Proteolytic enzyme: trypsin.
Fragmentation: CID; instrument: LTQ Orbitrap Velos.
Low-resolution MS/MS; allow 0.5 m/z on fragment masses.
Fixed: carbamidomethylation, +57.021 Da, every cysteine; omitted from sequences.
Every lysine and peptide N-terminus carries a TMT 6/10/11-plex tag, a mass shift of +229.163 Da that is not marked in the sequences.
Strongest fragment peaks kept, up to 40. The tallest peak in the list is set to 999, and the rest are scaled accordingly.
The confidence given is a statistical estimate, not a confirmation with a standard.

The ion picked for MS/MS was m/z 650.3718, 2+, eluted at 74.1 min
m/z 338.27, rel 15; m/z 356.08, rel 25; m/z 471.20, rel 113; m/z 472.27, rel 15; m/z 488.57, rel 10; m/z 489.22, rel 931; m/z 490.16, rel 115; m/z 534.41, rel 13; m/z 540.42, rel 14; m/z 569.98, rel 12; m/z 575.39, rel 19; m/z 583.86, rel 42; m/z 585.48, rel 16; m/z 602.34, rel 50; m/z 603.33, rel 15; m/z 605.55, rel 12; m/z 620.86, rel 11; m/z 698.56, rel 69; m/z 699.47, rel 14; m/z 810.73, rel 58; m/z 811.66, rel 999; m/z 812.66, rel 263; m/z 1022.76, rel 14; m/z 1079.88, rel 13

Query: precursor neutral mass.
1298.729 Da, the result of (m/z minus 1.00728) times 2.

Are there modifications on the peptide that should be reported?
No reportable modification.

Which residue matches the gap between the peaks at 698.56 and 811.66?
The match is leucine or isoleucine (L/I): gap 113.10, residue mass 113.08.

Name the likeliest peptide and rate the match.
* LLELLPGGGSD: almost certain, 99%

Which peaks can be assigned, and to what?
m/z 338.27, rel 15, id unknown; m/z 356.08, rel 25, id unknown; m/z 471.20, rel 113, id y6-H2O; m/z 472.27, rel 15, id y6-H2O iso1; m/z 488.57, rel 10, id unknown; m/z 489.22, rel 931, id y6; m/z 490.16, rel 115, id y6 iso1; m/z 534.41, rel 13, id unknown; m/z 540.42, rel 14, id unknown; m/z 569.98, rel 12, id unknown; m/z 575.39, rel 19, id unknown; m/z 583.86, rel 42, id unknown; m/z 585.48, rel 16, id b3; m/z 602.34, rel 50, id y7; m/z 603.33, rel 15, id y7 iso1; m/z 605.55, rel 12, id unknown; m/z 620.86, rel 11, id unknown; m/z 698.56, rel 69, id b4; m/z 699.47, rel 14, id b4 iso1; m/z 810.73, rel 58, id unknown; m/z 811.66, rel 999, id b5; m/z 812.66, rel 263, id b5 iso1; m/z 1022.76, rel 14, id b8; m/z 1079.88, rel 13, id unknown

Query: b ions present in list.
b3, b4, b5 and b8.

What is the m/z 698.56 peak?
m/z 698.56 is due to b4, that is, the first 4 residues (LLEL), charge 1+.

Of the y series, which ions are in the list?
y6 and y7.